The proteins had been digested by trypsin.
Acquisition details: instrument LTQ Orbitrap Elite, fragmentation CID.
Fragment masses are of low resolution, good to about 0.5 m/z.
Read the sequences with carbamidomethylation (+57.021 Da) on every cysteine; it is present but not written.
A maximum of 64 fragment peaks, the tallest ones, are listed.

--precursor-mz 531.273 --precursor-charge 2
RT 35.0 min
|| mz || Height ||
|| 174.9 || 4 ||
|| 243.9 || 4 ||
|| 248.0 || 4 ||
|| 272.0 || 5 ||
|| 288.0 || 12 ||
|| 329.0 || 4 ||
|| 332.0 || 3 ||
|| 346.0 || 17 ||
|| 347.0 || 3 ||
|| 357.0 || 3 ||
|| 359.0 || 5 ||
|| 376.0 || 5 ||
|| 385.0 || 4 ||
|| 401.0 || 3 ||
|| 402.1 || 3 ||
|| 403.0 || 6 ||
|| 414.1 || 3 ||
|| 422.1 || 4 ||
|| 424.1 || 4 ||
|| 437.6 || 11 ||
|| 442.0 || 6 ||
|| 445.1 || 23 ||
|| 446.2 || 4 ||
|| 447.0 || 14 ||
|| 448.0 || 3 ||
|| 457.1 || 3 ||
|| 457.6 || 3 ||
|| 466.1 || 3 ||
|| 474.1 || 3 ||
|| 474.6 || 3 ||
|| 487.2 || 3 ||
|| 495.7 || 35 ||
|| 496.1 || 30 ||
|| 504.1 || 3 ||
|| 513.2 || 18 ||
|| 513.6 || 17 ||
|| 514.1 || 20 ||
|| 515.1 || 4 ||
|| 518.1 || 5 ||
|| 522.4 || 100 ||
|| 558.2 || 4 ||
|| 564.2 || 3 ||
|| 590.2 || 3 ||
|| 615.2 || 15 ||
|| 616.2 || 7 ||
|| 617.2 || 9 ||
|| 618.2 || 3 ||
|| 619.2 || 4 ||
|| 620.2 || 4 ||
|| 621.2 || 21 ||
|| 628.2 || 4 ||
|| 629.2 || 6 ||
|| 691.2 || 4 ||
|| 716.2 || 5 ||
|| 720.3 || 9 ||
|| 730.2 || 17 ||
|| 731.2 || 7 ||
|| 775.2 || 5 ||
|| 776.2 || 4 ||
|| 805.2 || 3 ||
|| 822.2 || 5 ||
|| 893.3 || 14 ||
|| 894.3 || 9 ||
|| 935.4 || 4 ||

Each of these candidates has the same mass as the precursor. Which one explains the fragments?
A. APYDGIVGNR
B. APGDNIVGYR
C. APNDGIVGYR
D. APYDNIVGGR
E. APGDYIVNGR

Answer: A, APYDGIVGNR. b and y ion matches: 13 for A, 4 for B, 4 for C, 7 for D and 10 for E.

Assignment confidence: 99%
Assigned peaks: y(2)-NH3 272.0 | y(3)-NH3 329.0 | b(3) 332.0 | y(3) 346.0 | y(4) 445.1 | y(4) isotope 446.2 | b(4) 447.0 | b(4) isotope 448.0 | y(9)++ 495.7 | b(5) 504.1 | precursor-H2O++ 522.4 | y(5) 558.2 | y(6) 615.2 | y(6) isotope 616.2 | b(6) 617.2 | b(6) isotope 618.2 | b(7) 716.2 | y(7) 730.2 | y(7) isotope 731.2 | y(8) 893.3 | y(8) isotope 894.3